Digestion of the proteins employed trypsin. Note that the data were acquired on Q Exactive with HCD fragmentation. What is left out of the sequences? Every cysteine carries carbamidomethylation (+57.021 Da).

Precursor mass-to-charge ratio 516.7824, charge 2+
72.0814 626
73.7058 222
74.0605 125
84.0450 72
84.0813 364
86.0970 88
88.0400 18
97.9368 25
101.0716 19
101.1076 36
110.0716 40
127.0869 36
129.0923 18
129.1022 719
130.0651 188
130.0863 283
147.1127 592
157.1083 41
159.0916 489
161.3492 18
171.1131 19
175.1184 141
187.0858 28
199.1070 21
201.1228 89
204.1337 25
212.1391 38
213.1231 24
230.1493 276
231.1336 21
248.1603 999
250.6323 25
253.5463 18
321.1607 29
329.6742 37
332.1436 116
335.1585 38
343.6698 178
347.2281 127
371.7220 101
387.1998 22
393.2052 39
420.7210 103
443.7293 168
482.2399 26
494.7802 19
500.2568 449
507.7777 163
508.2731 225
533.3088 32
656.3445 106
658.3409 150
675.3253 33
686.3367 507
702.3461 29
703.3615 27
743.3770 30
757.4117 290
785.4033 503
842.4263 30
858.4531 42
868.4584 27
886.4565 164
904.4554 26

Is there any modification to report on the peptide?
None to report.

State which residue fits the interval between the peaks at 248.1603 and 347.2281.
The observed gap, 99.0678, agrees with the residue mass of valine (V), 99.0684.

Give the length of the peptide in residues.
It contains 9 residues.

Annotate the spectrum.
147.11 (y1 +K), 248.16 (y2 +T), 347.23 (y3 +V), 533.31 (y4 +W), 500.26 (b5), 250.63 (b5 2+), 686.34 (b6 +W), 343.67 (b6 2+), 785.40 (b7 +V), 393.21 (b7 2+), 886.46 (b8 +T), 443.73 (b8 2+), 129.10 (y1-H2O), 130.09 (y1-NH3), 230.15 (y2-H2O), 231.13 (y2-NH3), 858.45 (y8-H2O), 335.16 (b6-NH3 2+), 658.34 (a6), 757.41 (a7), 507.78 (precursor-H2O 2+), 508.27 (precursor-NH3 2+), 201.12 (internal-VT), 387.20 (internal-WVT), 72.08 (imm(V)), 74.06 (imm(T)), 84.05 (imm(Q-NH3)), 84.08 (imm(K-NH3)), 101.07 (imm(Q)), 101.11 (imm(K)), 159.09 (imm(W))

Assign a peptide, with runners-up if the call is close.
- RGASQWVTK, probability 95%

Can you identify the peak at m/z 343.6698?
The signal at m/z 343.6698 corresponds to b6 2+, namely the first 6 residues (RGASQW), charge 2+.

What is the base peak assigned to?
m/z 248.1603 is identified as y2, representing the last 2 residues (TK), charge 1+.

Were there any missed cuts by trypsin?
1, located after R1.

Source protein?
Uncharacterized protein (NEMVEDRAFT_v1g247592, A7SV43), residues 403 to 411 (shared; other genes: 1).